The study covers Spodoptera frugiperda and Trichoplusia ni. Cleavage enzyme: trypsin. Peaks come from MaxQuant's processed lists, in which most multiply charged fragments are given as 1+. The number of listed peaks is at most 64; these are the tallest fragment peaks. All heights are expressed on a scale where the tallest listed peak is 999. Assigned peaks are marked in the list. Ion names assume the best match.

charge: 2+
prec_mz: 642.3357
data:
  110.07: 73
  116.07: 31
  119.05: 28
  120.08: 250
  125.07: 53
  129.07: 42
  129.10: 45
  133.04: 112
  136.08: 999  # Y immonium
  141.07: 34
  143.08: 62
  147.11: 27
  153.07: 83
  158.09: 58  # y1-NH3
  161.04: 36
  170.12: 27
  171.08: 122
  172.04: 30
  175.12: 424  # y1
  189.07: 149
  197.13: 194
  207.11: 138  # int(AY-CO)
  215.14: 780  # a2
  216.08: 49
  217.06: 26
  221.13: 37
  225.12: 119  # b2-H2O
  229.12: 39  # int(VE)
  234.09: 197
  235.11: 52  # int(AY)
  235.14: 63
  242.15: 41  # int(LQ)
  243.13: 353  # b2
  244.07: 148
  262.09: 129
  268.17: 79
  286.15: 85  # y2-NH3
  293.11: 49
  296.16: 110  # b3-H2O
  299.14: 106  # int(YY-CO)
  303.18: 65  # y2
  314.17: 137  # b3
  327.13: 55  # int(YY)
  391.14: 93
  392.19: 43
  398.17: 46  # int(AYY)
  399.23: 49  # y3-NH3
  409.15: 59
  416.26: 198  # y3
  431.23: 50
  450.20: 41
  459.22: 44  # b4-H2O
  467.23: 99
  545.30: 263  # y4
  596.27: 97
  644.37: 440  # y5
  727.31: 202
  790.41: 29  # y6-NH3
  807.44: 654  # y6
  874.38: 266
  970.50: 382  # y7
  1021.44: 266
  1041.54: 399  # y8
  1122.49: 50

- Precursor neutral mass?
  From (m/z − 1.00728) × 2 we get 1282.657 Da.

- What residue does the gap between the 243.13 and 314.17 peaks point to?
  They sit 71.04 apart, and that matches alanine (A) (residue mass 71.04).

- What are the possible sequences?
  1) ELAYYVELQR 99%

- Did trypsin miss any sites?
  Zero.

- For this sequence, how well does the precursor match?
  We calculate m/z 642.3352, so the error is +0.9 ppm.

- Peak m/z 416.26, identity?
  m/z 416.26 corresponds to y3, i.e. the last 3 residues (LQR), charge 1+.

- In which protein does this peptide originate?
  Uncharacterized protein LOC118270720 (LOC118270720, A0A9R0DV24, Spodoptera frugiperda), residues 39 to 48 (other genes whose proteins hold it: 1).